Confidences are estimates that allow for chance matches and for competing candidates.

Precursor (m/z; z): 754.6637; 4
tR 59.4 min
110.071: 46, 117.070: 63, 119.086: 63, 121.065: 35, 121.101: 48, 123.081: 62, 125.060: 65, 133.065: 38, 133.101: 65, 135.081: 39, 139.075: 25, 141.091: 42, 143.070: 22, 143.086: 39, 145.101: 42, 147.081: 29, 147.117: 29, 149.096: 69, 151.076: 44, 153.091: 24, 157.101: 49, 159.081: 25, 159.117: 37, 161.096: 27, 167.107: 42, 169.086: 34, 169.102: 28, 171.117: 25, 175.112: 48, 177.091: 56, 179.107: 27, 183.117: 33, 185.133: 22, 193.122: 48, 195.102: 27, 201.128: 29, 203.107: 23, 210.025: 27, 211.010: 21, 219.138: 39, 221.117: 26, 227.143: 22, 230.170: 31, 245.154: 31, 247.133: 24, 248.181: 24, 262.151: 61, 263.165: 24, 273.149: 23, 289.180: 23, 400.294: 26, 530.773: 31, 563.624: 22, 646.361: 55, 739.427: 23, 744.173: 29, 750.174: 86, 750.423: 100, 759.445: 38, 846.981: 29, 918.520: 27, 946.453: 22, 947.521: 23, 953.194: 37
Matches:
- [+229.1629]-SVTELNGDTITNTM[+15.9949]TLGDIVYK[+229.1629]R [60%]
- other [40%]
Peak assignments:
110.071: 46 <none>, 117.070: 63 <none>, 119.086: 63 <none>, 121.065: 35 <none>, 121.101: 48 <none>, 123.081: 62 <none>, 125.060: 65 <none>, 133.065: 38 <none>, 133.101: 65 <none>, 135.081: 39 <none>, 139.075: 25 <none>, 141.091: 42 <none>, 143.070: 22 <none>, 143.086: 39 <none>, 145.101: 42 <none>, 147.081: 29 <none>, 147.117: 29 <none>, 149.096: 69 <none>, 151.076: 44 <none>, 153.091: 24 <none>, 157.101: 49 <none>, 159.081: 25 <none>, 159.117: 37 <none>, 161.096: 27 <none>, 167.107: 42 <none>, 169.086: 34 <none>, 169.102: 28 <none>, 171.117: 25 <none>, 175.112: 48 <none>, 177.091: 56 <none>, 179.107: 27 <none>, 183.117: 33 <none>, 185.133: 22 <none>, 193.122: 48 <none>, 195.102: 27 <none>, 201.128: 29 <none>, 203.107: 23 <none>, 210.025: 27 <none>, 211.010: 21 <none>, 219.138: 39 <none>, 221.117: 26 <none>, 227.143: 22 <none>, 230.170: 31 <intact tag>, 245.154: 31 <none>, 247.133: 24 <none>, 248.181: 24 <none>, 262.151: 61 <none>, 263.165: 24 <none>, 273.149: 23 <none>, 289.180: 23 <none>, 400.294: 26 <none>, 530.773: 31 <none>, 563.624: 22 <none>, 646.361: 55 <b_4>, 739.427: 23 <none>, 744.173: 29 <none>, 750.174: 86 <none>, 750.423: 100 <none>, 759.445: 38 <b_5>, 846.981: 29 <none>, 918.520: 27 <none>, 946.453: 22 <none>, 947.521: 23 <none>, 953.194: 37 <none>

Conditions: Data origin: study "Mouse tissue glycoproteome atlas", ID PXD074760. Sample species: Mus musculus. Sample details: strain: C57BL/6N; material: small intestine; extract: glycopeptide enriched (ZIC-HILIC); sex: 5 male and 5 female mice plus pooled reference in one TMT set. Proteins were proteolysed with trypsin. Mass spectrometer: Orbitrap Exploris 240. Fragmentation method: HCD.